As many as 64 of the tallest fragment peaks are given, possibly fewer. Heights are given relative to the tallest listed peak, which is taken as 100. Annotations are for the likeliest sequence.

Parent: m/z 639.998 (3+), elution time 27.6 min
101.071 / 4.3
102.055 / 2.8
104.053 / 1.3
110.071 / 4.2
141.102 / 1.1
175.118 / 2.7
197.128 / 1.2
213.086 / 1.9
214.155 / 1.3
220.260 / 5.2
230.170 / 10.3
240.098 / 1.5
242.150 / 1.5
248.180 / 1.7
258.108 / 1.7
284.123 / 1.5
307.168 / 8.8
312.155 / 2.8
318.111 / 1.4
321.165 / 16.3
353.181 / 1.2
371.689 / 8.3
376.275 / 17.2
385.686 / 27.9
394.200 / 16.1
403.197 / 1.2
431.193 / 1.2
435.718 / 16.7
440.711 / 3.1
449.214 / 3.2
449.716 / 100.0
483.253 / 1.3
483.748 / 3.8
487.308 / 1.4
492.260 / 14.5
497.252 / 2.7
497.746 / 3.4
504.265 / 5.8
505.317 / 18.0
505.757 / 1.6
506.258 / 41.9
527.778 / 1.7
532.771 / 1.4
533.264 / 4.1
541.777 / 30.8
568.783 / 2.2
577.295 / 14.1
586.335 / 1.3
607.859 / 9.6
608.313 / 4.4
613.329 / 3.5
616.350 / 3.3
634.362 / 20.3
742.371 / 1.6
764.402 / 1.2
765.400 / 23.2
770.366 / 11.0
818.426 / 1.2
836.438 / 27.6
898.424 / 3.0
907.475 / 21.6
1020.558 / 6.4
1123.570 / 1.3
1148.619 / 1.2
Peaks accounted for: y1 (376.275) | y2 (505.317) | y3 (634.362) | y4 (765.400) | y5 (836.438) | y6 (907.475) | y7 (1020.558) | y8 (1148.619) | b2 (504.265) | b3++ (321.165) | b4 (770.366) | b4++ (385.686) | b5 (898.424) | b5++ (449.716) | b6++ (506.258) | b7++ (541.777) | b8++ (577.295) | y2-H2O (487.308) | y3-H2O (616.350) | y5-H2O (818.426) | b5-H2O++ (440.711) | b6-H2O++ (497.252) | b6-NH3++ (497.746) | b7-H2O++ (532.771) | b7-NH3++ (533.264) | b8-NH3++ (568.783) | a3 (613.329) | a4 (742.371) | int. QL-CO (214.155) | int. EQ-H2O (240.098) | int. QL (242.150) | int. EQ (258.108) | Imm-Q (101.071) | Imm-E (102.055) | Imm-M (104.053) | Imm-H (110.071) | cleaved tag (230.170)
Best candidate: [TMT6plex]-E[Dehydrated]YHEQLAAMEEK[TMT6plex]
Probability: 85%
Mods: a TMT 6/10/11-plex tag on the N-terminus, dehydration on E1 and a TMT 6/10/11-plex tag on K12
Molecular formula: C79[13C]8H134N18[15N]2O26S
Share of listed intensity explained: 79%
Precursor neutral mass: 1916.972 Da
Residues the ladder does not order: E1-Y2

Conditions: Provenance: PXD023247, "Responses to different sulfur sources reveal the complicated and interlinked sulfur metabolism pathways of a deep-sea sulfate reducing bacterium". The sample analysed here came from Oceanidesulfovibrio marinus. Sample conditions: run type: fraction series; strain: CS1; material: cells. The protease used was trypsin. Fragmentation by HCD; spectra measured on Q Exactive Plus.